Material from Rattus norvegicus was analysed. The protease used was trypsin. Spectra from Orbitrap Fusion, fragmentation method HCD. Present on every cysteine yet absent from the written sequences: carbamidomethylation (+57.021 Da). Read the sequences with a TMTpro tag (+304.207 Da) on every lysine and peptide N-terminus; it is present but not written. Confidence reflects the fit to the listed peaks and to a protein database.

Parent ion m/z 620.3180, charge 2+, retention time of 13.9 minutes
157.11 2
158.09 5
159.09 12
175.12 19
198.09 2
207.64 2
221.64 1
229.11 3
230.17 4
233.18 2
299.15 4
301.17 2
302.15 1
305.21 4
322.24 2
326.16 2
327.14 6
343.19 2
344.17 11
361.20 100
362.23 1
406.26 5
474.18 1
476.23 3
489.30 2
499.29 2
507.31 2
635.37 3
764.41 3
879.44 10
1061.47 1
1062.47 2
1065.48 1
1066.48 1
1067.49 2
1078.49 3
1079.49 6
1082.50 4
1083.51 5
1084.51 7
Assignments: 175.12 -> y1, 361.20 -> y2, 476.23 -> y3, 406.26 -> b1, 507.31 -> b2, 635.37 -> b3, 764.41 -> b4, 879.44 -> b5, 157.11 -> y1-H2O, 158.09 -> y1-NH3, 343.19 -> y2-H2O, 344.17 -> y2-NH3, 489.30 -> b2-H2O, 474.18 -> int TQED, 159.09 -> imm(W), 305.21 -> whole tag
Suggested sequence: TTQEDWR
Confidence: 99%
PTMs: only the fixed ones
Backbone bonds with an ion: 6 of 6
Source protein: Rho guanine nucleotide exchange factor 12 (Arhgef12, Q5BMA6)
Residues: 1275-1281
Stretches of unproven order: none